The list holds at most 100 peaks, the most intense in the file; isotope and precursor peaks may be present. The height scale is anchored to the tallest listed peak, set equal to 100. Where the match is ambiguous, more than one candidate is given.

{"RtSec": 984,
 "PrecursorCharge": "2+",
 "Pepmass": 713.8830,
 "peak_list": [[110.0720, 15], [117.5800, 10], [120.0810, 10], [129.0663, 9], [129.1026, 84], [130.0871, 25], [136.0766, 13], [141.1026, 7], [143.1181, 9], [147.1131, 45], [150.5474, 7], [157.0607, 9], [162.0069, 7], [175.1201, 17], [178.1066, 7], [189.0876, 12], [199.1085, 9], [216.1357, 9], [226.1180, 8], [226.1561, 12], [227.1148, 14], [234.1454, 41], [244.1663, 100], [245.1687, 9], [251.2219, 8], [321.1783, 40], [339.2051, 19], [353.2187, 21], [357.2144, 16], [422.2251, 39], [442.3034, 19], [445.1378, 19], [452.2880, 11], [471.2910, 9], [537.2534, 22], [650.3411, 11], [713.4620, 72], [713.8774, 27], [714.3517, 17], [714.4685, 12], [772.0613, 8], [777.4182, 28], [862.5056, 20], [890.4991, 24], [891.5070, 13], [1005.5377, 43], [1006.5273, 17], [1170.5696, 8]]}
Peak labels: [(147.1131, "y1"), (234.1454, "y2"), (321.1783, "y3"), (422.2251, "y4"), (537.2534, "y5"), (650.3411, "y6"), (1005.5377, "b9"), (129.1026, "y1-H2O"), (130.0871, "y1-NH3"), (216.1357, "y2-H2O"), (227.1148, "b2-NH3"), (713.8774, "parent++"), (189.0876, "ST internal"), (120.0810, "imm. F")]
Top candidate: SRVFSTVIN(deam)TSSK - secure
Modified residues: deamidation on N9
Calculated mass: 1425.7464 Da
Precursor error: +3.6 ppm
Intensity explained: 42%
Bonds covered: 6 of 12
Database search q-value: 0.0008
Species: Nitrospira moscoviensis
Precursor neutral mass: 1425.751 Da

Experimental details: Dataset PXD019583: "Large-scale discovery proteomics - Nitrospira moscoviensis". Taxonomy: Nitrospira moscoviensis. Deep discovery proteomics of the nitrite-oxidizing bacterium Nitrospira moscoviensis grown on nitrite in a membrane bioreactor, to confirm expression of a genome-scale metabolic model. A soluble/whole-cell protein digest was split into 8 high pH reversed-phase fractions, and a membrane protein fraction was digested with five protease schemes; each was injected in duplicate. Sample conditions: strain: M-1; genome: NZ_CP011801.1; material: cells; medium: NOB mineral salts medium with nitrite; setting: membrane bioreactor, steady state; extract: membrane protein fraction (DDM solubilised). Proteins were proteolysed with trypsin. What were the spectra measured on? Q Exactive.